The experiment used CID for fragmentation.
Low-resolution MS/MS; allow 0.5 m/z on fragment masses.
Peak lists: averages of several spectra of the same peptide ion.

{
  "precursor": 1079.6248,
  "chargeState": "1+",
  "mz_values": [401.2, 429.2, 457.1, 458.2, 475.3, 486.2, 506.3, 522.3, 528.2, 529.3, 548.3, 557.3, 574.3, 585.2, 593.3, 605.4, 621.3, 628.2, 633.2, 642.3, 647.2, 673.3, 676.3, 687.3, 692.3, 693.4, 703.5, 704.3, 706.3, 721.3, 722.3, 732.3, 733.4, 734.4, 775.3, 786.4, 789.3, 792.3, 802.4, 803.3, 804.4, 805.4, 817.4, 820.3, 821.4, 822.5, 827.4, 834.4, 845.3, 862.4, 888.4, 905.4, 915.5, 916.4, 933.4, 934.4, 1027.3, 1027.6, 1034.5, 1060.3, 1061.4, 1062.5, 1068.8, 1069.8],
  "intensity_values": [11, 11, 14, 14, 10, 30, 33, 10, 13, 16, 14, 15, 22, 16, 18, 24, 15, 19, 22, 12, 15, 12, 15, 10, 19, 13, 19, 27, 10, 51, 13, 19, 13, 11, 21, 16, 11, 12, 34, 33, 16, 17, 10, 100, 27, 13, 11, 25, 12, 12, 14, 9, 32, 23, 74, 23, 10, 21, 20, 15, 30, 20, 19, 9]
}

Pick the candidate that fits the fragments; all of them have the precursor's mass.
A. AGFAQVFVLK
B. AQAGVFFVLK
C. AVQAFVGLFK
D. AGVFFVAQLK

Candidate A. Tally of matched b and y ions: 9 for A, 5 for B, 3 for C and 5 for D.

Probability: 99%
Fragment assignments:
mz,ion
820.3,b8
933.4,b9
721.3,b7
802.4,b8-H2O
506.3,y4
915.5,b9-H2O
821.4,b8 M+1
605.4,y5
916.4,b9-H2O M+1
934.4,b9 M+1
574.3,b6
457.1,b5-H2O
722.3,b7 M+1